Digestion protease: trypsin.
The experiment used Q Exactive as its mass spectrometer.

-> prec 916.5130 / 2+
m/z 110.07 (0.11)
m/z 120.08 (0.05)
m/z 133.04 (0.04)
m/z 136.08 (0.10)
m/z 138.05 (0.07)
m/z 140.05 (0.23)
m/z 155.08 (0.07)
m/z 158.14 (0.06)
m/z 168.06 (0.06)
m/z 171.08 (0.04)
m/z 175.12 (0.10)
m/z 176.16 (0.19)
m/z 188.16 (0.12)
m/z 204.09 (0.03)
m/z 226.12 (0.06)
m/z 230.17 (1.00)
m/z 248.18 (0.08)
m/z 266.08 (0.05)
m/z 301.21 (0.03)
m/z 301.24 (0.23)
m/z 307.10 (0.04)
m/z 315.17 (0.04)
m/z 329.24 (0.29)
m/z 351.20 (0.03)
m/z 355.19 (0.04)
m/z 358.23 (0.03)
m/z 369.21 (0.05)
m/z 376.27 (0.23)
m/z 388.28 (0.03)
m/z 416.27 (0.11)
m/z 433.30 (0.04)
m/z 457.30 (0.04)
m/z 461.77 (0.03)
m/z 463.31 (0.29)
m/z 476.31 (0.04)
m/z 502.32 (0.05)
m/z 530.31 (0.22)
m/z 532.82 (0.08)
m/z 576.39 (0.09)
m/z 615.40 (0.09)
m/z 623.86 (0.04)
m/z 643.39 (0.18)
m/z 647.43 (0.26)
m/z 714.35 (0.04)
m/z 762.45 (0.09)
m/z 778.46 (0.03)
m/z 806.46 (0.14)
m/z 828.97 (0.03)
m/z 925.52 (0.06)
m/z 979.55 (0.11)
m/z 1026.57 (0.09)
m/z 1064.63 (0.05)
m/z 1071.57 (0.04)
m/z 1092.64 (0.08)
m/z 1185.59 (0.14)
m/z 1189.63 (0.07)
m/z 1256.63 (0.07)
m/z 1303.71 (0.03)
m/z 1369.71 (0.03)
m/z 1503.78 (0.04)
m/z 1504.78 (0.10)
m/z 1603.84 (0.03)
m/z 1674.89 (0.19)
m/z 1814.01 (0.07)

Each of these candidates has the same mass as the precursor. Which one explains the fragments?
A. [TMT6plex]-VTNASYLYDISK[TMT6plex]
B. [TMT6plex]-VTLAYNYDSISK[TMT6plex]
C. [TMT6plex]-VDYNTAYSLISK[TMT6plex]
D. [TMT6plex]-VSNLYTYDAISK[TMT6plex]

[TMT6plex]-VSNLYTYDAISK[TMT6plex], candidate D.

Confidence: 99%
What each peak is:
immonium Y	136.08
whole tag	230.17
a1	301.24
internal SNL	315.17
b1	329.24
y1	376.27
a2	388.28
b2	416.27
y2	463.31
a3	502.32
b3	530.31
y3	576.39
a4	615.40
b4	643.39
y4	647.43
y5	762.45
a5	778.46
b5	806.46
y6	925.52
y7	1026.57
b8	1185.59
y8	1189.63
b9	1256.63
b10	1369.71
y11	1503.78